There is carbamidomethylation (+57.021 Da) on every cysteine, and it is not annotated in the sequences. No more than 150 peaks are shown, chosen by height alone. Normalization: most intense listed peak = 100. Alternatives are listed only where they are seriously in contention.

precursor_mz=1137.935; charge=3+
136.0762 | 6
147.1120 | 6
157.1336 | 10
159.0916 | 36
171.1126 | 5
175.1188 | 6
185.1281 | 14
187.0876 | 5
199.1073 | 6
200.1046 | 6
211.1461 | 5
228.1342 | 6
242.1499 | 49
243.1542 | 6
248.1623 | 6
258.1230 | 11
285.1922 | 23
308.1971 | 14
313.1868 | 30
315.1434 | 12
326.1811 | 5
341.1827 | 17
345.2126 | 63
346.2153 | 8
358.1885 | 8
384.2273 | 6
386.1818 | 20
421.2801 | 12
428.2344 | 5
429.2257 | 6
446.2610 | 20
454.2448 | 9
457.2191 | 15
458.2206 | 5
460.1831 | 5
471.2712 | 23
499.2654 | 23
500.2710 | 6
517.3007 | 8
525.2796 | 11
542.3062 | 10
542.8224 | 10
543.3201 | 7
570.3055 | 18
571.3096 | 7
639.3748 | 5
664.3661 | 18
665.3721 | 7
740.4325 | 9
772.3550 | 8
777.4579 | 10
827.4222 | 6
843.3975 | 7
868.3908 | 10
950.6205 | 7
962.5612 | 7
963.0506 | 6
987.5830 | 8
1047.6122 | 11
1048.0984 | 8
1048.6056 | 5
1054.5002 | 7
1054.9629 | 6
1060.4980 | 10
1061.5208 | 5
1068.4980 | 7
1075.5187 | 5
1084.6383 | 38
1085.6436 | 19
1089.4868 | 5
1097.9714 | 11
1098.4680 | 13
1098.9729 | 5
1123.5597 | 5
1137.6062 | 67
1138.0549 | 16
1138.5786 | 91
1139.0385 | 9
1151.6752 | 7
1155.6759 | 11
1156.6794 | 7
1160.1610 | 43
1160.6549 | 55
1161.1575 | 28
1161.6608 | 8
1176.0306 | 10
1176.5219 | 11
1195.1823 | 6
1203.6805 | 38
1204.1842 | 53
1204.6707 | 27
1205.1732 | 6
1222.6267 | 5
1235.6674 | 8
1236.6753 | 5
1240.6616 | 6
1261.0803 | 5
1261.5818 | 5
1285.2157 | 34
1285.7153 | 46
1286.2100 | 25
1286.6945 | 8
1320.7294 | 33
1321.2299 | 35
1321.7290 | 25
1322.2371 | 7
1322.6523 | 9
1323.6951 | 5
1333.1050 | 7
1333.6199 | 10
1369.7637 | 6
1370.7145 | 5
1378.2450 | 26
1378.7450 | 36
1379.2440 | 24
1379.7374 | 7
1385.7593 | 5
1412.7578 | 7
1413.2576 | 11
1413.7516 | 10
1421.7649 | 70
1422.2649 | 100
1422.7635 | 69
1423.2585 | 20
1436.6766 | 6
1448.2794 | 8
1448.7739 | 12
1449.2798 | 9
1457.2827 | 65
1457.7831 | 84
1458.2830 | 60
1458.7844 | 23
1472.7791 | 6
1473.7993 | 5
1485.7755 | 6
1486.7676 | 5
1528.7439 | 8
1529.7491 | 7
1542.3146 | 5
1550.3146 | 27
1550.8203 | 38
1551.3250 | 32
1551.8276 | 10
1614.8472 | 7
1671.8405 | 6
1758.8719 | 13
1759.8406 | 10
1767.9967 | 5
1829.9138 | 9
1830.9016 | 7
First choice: LAGAWASDAYSPQGLRPVVSTEAPPIIFATPTK
Probability: 99%
PTMs: none
Molecular formula: C157H243N39O46
Intensity explained: 73%
Bond coverage: 25 of 32
Protein's organism: Bos taurus
Precursor neutral mass: 3410.783 Da
Residues whose order the peaks leave open: L1-A2, P12-Q13, G14-L15, P17-V19, T21-E22, P25-I26
Labelled peaks:
136.0762 → immonium Y
147.1120 → y1
157.1336 → a2
159.0916 → immonium W
171.1126 → int(GL)
185.1281 → b2
199.1073 → int(TP)
200.1046 → int(AGA)
211.1461 → int(PI)
242.1499 → b3
243.1542 → b3 isotope
248.1623 → y2
258.1230 → int(AW)
285.1922 → a4
308.1971 → int(PPI)
313.1868 → b4
315.1434 → int(GAW)
345.2126 → y3
346.2153 → y3 isotope
386.1818 → int(AGAW)
421.2801 → int(PPII)
446.2610 → y4
460.1831 → int(WASD)
471.2712 → a5
499.2654 → b5
500.2710 → b5 isotope
517.3007 → y5
542.3062 → a6
542.8224 → y10++
543.3201 → y10++ isotope
570.3055 → b6
571.3096 → b6 isotope
664.3661 → y6
665.3721 → y6 isotope
772.3550 → b8
777.4579 → y7
843.3975 → b9
962.5612 → y18++
987.5830 → y9
1047.6122 → y20++
1084.6383 → y10
1085.6436 → y10 isotope
1155.6759 → y11
1156.6794 → y11 isotope
1160.1610 → y22++
1160.6549 → y22++ isotope
1161.1575 → y22++ 2nd isotope
1161.6608 → y22++ 3rd isotope
1203.6805 → y23++
1204.1842 → y23++ isotope
1285.2157 → y24++
1285.7153 → y24++ isotope
1286.2100 → y24++ 2nd isotope
1320.7294 → y25++
1321.2299 → y25++ isotope
1321.7290 → y25++ 2nd isotope
1322.2371 → y25++ 3rd isotope
1378.2450 → y26++
1378.7450 → y26++ isotope
1379.2440 → y26++ 2nd isotope
1379.7374 → y26++ 3rd isotope
1385.7593 → y13
1412.7578 → y27-H2O++
1413.2576 → y27-H2O++ isotope
1413.7516 → y27-H2O++ 2nd isotope
1421.7649 → y27++
1422.2649 → y27++ isotope
1422.7635 → y27++ 2nd isotope
1423.2585 → y27++ 3rd isotope
1448.2794 → b28++
1448.7739 → b28++ isotope
1449.2798 → b28++ 2nd isotope
1457.2827 → y28++
1457.7831 → y28++ isotope
1458.2830 → y28++ 2nd isotope
1458.7844 → y28++ 3rd isotope
1472.7791 → y14
1550.3146 → y29++
1550.8203 → y29++ isotope
1551.3250 → y29++ 2nd isotope
1551.8276 → y29++ 3rd isotope
1767.9967 → y17

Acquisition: The biological source of the sample is Bos taurus. Protease used: trypsin. Spectra were acquired by HCD fragmentation; the instrument was Q Exactive HF.